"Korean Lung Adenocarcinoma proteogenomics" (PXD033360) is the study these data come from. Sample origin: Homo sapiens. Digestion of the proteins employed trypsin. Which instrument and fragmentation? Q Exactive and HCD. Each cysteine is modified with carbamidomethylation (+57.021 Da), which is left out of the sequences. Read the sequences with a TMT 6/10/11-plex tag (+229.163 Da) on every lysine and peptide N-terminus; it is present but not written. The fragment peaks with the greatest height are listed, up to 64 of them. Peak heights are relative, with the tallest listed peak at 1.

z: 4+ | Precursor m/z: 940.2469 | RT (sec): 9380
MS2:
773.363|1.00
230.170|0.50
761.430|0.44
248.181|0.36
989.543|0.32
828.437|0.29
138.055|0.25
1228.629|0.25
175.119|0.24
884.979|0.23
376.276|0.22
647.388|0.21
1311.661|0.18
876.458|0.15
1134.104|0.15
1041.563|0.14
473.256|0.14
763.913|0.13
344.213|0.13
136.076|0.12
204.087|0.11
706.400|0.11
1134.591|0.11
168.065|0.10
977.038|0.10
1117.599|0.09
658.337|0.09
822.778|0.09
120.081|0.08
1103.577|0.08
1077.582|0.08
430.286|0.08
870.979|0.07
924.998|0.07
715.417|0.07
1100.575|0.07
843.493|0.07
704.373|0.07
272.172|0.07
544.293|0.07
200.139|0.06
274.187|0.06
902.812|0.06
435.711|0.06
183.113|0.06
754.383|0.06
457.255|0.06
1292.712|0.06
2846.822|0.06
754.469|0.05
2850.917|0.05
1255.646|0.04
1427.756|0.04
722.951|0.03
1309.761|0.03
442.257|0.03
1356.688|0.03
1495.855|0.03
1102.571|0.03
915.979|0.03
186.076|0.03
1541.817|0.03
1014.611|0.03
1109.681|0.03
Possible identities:
- NEANDPALKDELLAEANVM[Oxidation]QQLDNPYIVR | 90%
Modifications: oxidation on M19
Chemical formula: C157[13C]8H267N41[15N]2O54S
Calculated mass: 3756.9398 Da
Bonds covered: 19 of 28
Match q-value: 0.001
From protein: Tyrosine-protein kinase SYK (SYK, P43405)
Location: 406-434
Precursor neutral mass: 3756.958 Da
Residues whose order the peaks leave open: P6-K9, L13-A14, A16-N17, V18-Q20, P25-I27
Explained peaks: 175.119 y_1 | 274.187 y_2 | 647.388 y_5 | 761.430 y_6 | 876.458 y_7 | 989.543 y_8 | 1117.599 y_9 | 344.213 b_1 | 473.256 b_2 | 544.293 b_3 | 658.337 b_4 | 773.363 b_5 | 706.400 b_9^2 | 763.913 b_10^2 | 828.437 b_11^2 | 884.979 b_12^2 | 977.038 b_14^2 | 1041.563 b_15^2 | 1134.104 b_17^2 | 1100.575 y_9-NH3 | 1228.629 y_10-NH3 | 1427.756 y_12-CH4SO | 1541.817 y_25-H2O^2 | 715.417 internal-LKDE | 754.469 internal-PALKD | 136.076 imm. Y | 230.170 tag ion